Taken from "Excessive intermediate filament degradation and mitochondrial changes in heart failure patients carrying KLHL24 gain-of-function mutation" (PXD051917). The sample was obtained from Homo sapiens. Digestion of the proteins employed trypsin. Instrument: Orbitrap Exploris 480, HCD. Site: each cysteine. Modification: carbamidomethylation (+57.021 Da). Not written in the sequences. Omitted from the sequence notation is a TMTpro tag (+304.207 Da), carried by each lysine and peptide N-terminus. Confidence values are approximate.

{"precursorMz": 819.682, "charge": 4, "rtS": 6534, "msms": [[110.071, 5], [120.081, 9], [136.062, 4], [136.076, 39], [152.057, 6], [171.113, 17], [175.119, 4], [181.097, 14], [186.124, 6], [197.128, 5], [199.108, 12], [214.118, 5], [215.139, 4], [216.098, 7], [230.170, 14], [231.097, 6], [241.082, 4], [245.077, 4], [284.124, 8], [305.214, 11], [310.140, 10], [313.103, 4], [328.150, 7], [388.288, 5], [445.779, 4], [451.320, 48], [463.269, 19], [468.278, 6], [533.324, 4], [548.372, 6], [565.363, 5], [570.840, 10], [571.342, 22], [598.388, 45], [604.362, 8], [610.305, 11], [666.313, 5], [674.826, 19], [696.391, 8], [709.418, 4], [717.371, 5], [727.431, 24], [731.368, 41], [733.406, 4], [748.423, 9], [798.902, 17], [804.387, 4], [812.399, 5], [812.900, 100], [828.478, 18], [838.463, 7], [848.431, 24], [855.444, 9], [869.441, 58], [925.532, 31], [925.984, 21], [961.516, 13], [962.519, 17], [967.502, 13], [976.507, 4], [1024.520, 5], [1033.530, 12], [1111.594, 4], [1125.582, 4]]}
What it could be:
* YVEHRDDELYILTNVGEPTEFK, confident, 99%
Modified residues: only the fixed ones
Intensity explained: 76%
Bond coverage: 16 of 21
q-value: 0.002
Protein's organism: Homo sapiens
Precursor neutral mass: 3274.699 Da
Cleavage: one end was not made by the enzyme
Order not shown by the fragments: V2-E3, H4-D7, G16-E17
Explained peaks: 110.071 immonium H, 120.081 immonium F, 136.076 immonium Y, 171.113 internal-PT-CO, 181.097 internal-PT-H2O, 186.124 internal-NV-CO, 197.128 internal-LT-H2O, 199.108 internal-PT, 214.118 internal-NV, 215.139 internal-LT, 216.098 internal-TN, 231.097 internal-TE, 245.077 internal-DE, 284.124 internal-GEP, 305.214 tag ion, 310.140 internal-EPT-H2O, 328.150 internal-EPT, 451.320 y1, 463.269 y5²⁺, 468.278 b1, 598.388 y2, 610.305 b7²⁺, 666.313 b8-NH3²⁺, 674.826 b8²⁺, 696.391 b3, 709.418 y3-H2O, 727.431 y3, 731.368 b9²⁺, 804.387 b10-NH3²⁺, 812.900 b10²⁺, 828.478 y4, 869.441 b11²⁺, 925.532 y5, 925.984 b12²⁺, 967.502 b13-H2O²⁺, 976.507 b13²⁺, 1024.520 b14-H2O²⁺, 1033.530 b14²⁺, 1111.594 y7